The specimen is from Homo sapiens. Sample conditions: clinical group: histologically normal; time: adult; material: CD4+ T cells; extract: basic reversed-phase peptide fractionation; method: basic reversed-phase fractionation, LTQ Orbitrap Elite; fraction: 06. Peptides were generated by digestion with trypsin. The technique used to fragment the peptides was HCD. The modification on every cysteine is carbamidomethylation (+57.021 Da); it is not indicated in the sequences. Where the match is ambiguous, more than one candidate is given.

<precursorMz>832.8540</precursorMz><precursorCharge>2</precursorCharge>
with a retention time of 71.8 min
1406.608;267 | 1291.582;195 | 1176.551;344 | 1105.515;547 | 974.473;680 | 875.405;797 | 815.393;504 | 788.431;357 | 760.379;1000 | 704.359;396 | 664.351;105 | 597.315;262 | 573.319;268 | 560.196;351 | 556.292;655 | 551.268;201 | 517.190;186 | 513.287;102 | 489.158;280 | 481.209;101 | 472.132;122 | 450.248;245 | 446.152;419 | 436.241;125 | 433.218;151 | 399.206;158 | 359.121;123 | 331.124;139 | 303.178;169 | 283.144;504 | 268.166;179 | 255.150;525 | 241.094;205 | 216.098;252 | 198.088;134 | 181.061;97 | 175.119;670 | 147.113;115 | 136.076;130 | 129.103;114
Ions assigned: 175.119 -> y1 +R, 303.178 -> y2 +Q, 450.248 -> y3 +F, 597.315 -> y4 +F, 760.379 -> y5 +Y, 875.405 -> y6 +D, 974.473 -> y7 +V, 1105.515 -> y8 +M, 1176.551 -> y9 +A, 1291.582 -> y10 +D, 1406.608 -> y11 +D, 489.158 -> b4, 560.196 -> b5 +A, 433.218 -> y3-NH3, 241.094 -> b2-H2O, 472.132 -> b4-NH3, 359.121 -> internal-QDD, 136.076 -> Y immonium
Possible sequences:
#1 [Carbamyl]-SQDDAMVDYFFQR, very strong, 99%
Elemental formula: C72H101N19O25S
Monoisotopic mass: 1663.6937 Da
Share of listed intensity explained: 54%
Cleavages seen: 11 of 12
Organism: Homo sapiens
Order not shown by the fragments: S1-Q2